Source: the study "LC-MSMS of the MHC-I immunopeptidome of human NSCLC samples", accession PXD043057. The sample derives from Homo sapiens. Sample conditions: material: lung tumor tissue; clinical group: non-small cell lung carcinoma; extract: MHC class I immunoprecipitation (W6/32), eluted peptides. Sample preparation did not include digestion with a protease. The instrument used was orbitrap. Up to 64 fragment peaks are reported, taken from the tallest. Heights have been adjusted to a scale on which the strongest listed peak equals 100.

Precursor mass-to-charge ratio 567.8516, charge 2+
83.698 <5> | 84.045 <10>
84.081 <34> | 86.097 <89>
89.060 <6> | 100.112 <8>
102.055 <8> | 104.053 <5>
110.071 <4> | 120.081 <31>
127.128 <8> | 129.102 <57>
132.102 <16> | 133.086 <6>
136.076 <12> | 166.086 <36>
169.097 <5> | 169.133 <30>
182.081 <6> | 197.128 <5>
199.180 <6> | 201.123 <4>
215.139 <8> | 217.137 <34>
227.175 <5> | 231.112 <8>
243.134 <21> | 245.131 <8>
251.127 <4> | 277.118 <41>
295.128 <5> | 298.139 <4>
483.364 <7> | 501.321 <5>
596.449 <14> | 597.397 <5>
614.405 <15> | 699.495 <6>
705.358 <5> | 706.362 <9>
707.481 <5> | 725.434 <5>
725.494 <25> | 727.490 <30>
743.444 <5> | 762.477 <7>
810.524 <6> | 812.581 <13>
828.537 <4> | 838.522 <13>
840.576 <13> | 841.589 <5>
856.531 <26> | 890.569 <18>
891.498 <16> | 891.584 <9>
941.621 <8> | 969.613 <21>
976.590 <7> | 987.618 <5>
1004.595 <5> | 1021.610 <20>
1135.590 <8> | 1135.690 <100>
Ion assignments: y1 = 166.086, y2 = 295.128, y6 = 762.477, y7 = 890.569, y8 = 1021.610, b2 = 245.131, b4 = 501.321, b5 = 614.405, b6 = 727.490, b7 = 840.576, b8 = 969.613, y2-18 = 277.118, a2 = 217.137, a6 = 699.495, a7 = 812.581, a8 = 941.621, int(KKII) = 483.364, Imm-E-18 = 84.045, Imm-K-17 = 84.081, Imm-L/I = 86.097, Imm-E = 102.055, Imm-M = 104.053, Imm-F = 120.081
Interpretation: LMKKIILEF
Confidence in the match: 99%
Next best: none close
Mods: none | Calculated mass: 1133.6882 Da | Explained intensity: 48% | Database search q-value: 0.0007 | Measured neutral mass: 1133.689 Da | Order not shown by the fragments: none